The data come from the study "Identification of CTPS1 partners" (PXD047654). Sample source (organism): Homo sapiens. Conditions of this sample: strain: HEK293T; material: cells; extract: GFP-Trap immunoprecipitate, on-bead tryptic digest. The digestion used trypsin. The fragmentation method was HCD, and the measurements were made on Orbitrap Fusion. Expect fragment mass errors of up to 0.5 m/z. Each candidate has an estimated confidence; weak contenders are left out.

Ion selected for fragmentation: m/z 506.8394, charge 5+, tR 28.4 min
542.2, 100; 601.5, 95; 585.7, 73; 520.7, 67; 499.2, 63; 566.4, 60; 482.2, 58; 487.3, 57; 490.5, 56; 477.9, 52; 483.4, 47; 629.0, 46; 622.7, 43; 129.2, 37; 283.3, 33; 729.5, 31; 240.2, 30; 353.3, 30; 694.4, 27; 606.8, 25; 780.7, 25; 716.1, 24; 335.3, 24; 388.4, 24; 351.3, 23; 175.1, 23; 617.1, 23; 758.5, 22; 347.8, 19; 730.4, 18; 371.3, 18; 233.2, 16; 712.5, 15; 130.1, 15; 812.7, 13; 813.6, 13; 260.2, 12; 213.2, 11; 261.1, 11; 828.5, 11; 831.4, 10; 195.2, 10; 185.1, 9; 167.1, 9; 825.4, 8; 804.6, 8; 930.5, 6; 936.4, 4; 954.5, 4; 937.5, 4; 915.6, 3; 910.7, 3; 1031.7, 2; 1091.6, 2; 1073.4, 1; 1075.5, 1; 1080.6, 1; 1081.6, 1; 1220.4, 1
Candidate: EKLEM[Oxidation]EMEAARHEHQVMLM[Oxidation]R
Match confidence: possible
Other candidates: EKLEM[Oxidation]EMEAARHEHQVM[Oxidation]LMR, unlikely; EKLEMEM[Oxidation]EAARHEHQVMLM[Oxidation]R, unlikely; EKLEMEM[Oxidation]EAARHEHQVM[Oxidation]LMR, unlikely
Localization is not certain.
From protein: Non-POU domain-containing octamer-binding protein (NONO, Q15233)
Organism: Homo sapiens
Fragment assignments under the best match: 175.1: y1, 566.4: y4, 930.5: y7, 712.5: y11++, 499.2: y12+++, 812.7: y13++, 542.2: y13+++, 585.7: y14+++, 629.0: y15+++, 371.3: b3, 240.2: b2-H2O, 353.3: b3-H2O, 482.2: b4-H2O, 758.5: y18+++ or b6-H2O